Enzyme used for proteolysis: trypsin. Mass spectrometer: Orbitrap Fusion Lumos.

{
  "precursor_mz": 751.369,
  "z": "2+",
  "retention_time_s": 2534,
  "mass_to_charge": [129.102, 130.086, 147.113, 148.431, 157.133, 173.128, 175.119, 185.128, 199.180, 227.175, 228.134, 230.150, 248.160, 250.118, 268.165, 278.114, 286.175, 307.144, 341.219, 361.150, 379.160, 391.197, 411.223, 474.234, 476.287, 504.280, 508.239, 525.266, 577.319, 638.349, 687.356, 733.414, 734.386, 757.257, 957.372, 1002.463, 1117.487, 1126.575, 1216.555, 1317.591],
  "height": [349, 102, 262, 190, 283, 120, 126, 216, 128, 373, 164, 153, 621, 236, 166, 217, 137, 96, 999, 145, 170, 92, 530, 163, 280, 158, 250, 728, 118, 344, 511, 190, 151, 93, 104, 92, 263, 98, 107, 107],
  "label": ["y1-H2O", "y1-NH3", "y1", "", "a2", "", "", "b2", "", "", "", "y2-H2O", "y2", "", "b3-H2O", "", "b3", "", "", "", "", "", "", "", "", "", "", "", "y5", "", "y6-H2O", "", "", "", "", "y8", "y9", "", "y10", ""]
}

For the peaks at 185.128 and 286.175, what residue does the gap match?
That is a gap of 101.047, so it matches threonine (T) (residue mass 101.048).

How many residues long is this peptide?
A total of 13 residues.

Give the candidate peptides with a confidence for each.
ALTVDC(cam)HQSEITK - confident, 99%

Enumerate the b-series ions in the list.
b2 and b3.

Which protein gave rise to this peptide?
Serine/threonine-protein phosphatase 2A activator (g.17393, A0A1B6EL82, Cuerna arida), residues 60 to 72.